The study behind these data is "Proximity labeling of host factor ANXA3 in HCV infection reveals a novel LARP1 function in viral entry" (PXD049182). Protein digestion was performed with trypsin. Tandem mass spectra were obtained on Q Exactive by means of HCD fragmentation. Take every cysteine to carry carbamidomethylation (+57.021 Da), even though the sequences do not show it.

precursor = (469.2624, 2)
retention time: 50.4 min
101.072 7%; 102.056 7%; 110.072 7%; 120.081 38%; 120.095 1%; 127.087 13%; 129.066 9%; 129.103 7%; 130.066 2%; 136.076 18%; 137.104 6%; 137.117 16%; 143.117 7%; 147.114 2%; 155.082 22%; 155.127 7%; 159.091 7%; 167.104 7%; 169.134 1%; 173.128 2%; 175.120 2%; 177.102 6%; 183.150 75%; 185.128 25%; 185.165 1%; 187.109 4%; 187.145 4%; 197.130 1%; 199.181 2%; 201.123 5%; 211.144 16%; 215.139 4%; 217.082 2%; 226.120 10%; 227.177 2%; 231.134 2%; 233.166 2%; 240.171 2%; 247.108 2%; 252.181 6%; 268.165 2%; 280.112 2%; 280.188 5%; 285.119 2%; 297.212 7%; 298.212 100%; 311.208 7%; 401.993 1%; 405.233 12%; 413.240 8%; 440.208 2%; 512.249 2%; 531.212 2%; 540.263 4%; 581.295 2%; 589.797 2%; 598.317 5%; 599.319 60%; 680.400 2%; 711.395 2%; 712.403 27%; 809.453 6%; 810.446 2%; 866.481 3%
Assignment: AGPIWDLR(+10.01) (prob. 0.99)
Mods: a heavy SILAC label on R8 | Monoisotopic mass: 936.5057 Da | Precursor mass error: +4.9 ppm | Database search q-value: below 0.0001 | Precursor neutral mass: 936.510 Da | Residues the ladder does not order: none
Fragment annotation: y1 at 185.128, y2 at 298.212, y3 at 413.240, y4 at 599.319, y5 at 712.403, y6 at 809.453, y6^2+ at 405.233, y7 at 866.481, b2 at 129.066, b3 at 226.120, a2 at 101.072, int. GP-28 at 127.087, int. GP at 155.082, int. PI-28 at 183.150, int. PI at 211.144, int. GPI at 268.165, int. PIWD at 512.249, W immonium at 159.091